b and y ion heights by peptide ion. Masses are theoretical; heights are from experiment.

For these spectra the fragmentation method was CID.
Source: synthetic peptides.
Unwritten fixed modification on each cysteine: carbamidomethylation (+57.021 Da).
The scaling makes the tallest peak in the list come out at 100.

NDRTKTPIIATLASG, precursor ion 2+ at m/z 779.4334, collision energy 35
741.917=100% [b14++]
698.401=82% [b13++]
1039.589=58% [b9]
662.883=57% [b12++]
1110.627=39% [b10]
555.817=35% [b10++]
606.341=33% [b11++]
716.369=30% [b6]
926.505=29% [b8]
615.321=22% [b5]
664.898=20% [y13++]
842.498=15% [y9]
487.226=14% [b4]
520.298=13% [b9++]
519.277=9% [y6]
386.178=7% [b3]
943.546=6% [y10]
1071.641=5% [y11]
745.445=4% [y8]
1211.674=4% [b11]
448.240=4% [y5]
813.421=3% [b7]
536.324=3% [y11++]
1172.688=3% [y12]
407.214=2% [b7++]
1324.758=2% [b12]
347.193=2% [y4]
1395.795=1% [b13]
1328.790=1% [y13]
234.108=1% [y3]

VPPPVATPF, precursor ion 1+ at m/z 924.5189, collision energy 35
728.398=100% [y7]
662.387=50% [b7]
825.451=47% [y8]
391.234=24% [b4]
561.340=19% [b6]
759.440=9% [b8]
490.302=8% [b5]
294.181=5% [b3]
631.345=3% [y6]
364.187=1% [y3]
263.139=1% [y2]

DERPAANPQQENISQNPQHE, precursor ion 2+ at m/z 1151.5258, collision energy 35
1094.012=100% [y19++]
1792.821=35% [b16]
1077.999=32% [b19++]
1463.687=22% [b13]
839.364=19% [y7]
1548.704=18% [y13]
1678.778=17% [b15]
510.231=16% [y4]
754.348=14% [b7]
1029.491=14% [y18++]
1236.560=13% [b11]
1066.491=11% [y9]
1107.518=8% [b10]
1350.603=7% [b12]
624.274=7% [y5]
979.459=7% [b9]
1901.874=6% [y17]
1550.719=6% [b14]
952.448=6% [y8]
1662.747=5% [y14]
1195.534=4% [y10]
640.305=4% [b6]
1009.470=3% [b18++]
401.178=2% [b3]
951.440=2% [y17++]
1323.592=2% [y11]
752.332=2% [y6]
726.329=1% [y12++]
1733.784=1% [y15]
569.268=1% [b5]
896.914=1% [b16++]
945.440=1% [b17++]
1889.874=1% [b17]
851.401=1% [b8]
732.347=1% [b13++]
498.231=1% [b4]
1804.821=1% [y16]
774.856=1% [y13++]
1451.651=1% [y12]
413.178=1% [y3]
867.396=1% [y15++]
775.863=1% [b14++]
598.271=1% [y10++]
554.263=1% [b10++]
831.877=1% [y14++]
662.300=1% [y11++]

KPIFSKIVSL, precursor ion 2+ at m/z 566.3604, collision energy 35
502.313=100% [y9++]
457.297=82% [b8++]
1003.619=80% [y9]
793.482=78% [y7]
913.587=78% [b8]
219.134=50% [y2]
500.813=49% [b9++]
486.307=49% [b4]
814.519=43% [b7]
906.566=40% [y8]
646.413=29% [y6]
339.239=22% [b3]
701.434=21% [b6]
226.155=20% [b2]
573.340=13% [b5]
318.202=12% [y3]
559.381=11% [y5]
407.763=7% [b7++]
431.286=3% [y4]
1000.619=2% [b9]
351.221=1% [b6++]
287.173=1% [b5++]
280.194=1% [y5++]
397.245=1% [y7++]

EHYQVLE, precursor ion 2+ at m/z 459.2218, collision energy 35
770.383=100% [b6]
657.299=36% [b5]
385.695=31% [b6++]
148.060=26% [y1]
261.145=24% [y2]
558.231=6% [b4]
360.213=5% [y3]
651.335=2% [y5]
430.172=1% [b3]
329.153=1% [b5++]
267.109=1% [b2]
488.271=1% [y4]
788.394=1% [y6]

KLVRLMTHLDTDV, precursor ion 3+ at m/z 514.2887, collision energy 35
712.390=100% [b12++]
706.882=21% [y12++]
604.353=17% [b10++]
497.356=11% [b4]
654.876=10% [b11++]
490.297=8% [b8++]
650.340=6% [y11++]
546.839=6% [b9++]
449.188=4% [y4]
233.113=4% [y2]
371.244=3% [b6++]
466.213=3% [y8++]
334.161=2% [y3]
610.440=2% [b5]
699.331=2% [y6]
562.272=1% [y5]
242.186=1% [b2]
341.255=1% [b3]
800.378=1% [y7]
741.480=1% [b6]
171.131=1% [b3++]
842.528=1% [b7]
350.169=1% [y6++]
249.182=1% [b4++]
522.755=1% [y9++]
931.419=1% [y8]
979.587=1% [b8]
1308.746=1% [b11]
1200.604=1% [y10]
1044.503=1% [y9]
1423.773=1% [b12]
1092.671=1% [b9]

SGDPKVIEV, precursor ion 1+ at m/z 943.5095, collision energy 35
684.429=100% [y6]
697.388=33% [b7]
826.430=26% [b8]
584.304=19% [b6]
485.235=4% [b5]
799.456=1% [y7]
459.281=1% [y4]
587.376=1% [y5]
357.140=1% [b4]
360.213=1% [y3]